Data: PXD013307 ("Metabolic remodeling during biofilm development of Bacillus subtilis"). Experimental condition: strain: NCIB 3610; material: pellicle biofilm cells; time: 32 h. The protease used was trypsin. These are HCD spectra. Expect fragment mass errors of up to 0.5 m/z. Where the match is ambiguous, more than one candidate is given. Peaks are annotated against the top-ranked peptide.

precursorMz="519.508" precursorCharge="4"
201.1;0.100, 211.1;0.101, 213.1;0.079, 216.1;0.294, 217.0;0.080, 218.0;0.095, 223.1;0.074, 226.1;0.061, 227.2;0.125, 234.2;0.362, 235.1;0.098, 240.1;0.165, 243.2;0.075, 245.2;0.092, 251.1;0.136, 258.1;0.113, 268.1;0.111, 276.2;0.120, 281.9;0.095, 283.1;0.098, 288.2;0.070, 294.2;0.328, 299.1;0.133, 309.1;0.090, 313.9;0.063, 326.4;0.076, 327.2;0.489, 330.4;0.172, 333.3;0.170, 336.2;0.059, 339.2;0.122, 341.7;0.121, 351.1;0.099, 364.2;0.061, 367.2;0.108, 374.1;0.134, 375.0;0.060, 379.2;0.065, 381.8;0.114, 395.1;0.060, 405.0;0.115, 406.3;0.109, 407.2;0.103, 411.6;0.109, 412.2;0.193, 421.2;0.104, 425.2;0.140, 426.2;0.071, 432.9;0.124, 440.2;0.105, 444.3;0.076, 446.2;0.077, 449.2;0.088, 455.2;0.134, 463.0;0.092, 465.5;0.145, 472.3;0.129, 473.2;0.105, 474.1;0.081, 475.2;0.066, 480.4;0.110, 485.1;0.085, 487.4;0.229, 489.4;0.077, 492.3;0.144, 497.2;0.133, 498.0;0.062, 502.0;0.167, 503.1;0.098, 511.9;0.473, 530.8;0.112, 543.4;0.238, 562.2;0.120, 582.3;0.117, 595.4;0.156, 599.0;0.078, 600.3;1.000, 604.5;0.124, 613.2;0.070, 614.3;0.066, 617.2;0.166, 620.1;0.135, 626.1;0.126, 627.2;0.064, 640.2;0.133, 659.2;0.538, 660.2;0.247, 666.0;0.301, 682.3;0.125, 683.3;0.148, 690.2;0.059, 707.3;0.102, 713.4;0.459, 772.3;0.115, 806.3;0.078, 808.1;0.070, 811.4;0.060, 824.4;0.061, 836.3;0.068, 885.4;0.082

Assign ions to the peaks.
288.2 → y2
425.2 → y3
562.2 → y4
659.2 → y5
772.3 → y6
511.9 → y8++
617.2 → y10++
218.0 → b2
885.4 → y7 or b15-H2O++
660.2 → y5 isotope

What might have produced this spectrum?
GC[Carbamidomethyl]PM[Oxidation]HEDPLHLIPHHLR (0.99)

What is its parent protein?
ATP-dependent protease PrkA (prkA, P39134), residues 135 to 151.

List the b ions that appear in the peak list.
b2.